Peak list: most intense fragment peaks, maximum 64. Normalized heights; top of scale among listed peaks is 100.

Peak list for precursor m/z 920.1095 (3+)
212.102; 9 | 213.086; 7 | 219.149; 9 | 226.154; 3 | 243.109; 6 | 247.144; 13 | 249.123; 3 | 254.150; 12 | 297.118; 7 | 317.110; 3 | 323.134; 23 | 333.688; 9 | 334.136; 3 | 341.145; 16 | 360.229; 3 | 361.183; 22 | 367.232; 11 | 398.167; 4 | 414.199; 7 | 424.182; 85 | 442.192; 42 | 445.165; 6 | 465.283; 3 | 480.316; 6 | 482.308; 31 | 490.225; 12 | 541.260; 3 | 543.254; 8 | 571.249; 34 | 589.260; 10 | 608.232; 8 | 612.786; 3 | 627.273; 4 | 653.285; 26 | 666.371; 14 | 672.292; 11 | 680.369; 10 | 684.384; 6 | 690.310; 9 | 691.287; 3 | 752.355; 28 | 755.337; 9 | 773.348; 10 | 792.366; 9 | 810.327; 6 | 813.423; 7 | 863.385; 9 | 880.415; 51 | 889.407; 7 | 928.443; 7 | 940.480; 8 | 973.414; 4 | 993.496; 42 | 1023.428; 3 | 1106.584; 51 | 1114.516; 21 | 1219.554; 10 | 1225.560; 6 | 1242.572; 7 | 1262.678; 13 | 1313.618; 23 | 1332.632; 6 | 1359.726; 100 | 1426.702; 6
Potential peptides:
1. VFLTDTDPSENLIAQGEDEW(ox)PPLR (probable)
Modified residues: oxidation on W20; Formula: C122H184N30O43; Theoretical neutral mass: 2757.3134 Da; Precursor mass error: -2.4 ppm; Matched intensity: 18%; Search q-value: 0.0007; Source protein: LLGL scribble cell polarity complex component 2 (Llgl2, Q3TJ91); Species: Mus musculus; Order taken from the database: V1-F2, T4-D7, P8-N11, G16-E17, P21-R24
Fragment ions:
482.31 → y4
684.38 → y5
813.42 → y6
928.44 → y7
1114.52 → y9
1242.57 → y10
1313.62 → y11
1426.70 → y12
247.14 → b2
360.23 → b3
792.37 → b7
1219.55 → b11
1332.63 → b12
465.28 → y4-NH3
1225.56 → y10-NH3
612.79 → y10-H2O^2+
219.15 → a2

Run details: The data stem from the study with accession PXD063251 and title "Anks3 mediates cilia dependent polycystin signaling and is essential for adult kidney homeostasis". The sample derives from Mus musculus. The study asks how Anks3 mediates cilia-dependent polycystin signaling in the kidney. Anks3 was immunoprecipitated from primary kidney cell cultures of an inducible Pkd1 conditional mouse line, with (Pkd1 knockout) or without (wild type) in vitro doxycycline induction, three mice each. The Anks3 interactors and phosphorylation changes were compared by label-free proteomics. The proteins were cleaved with trypsin. These spectra were measured on Q Exactive Plus.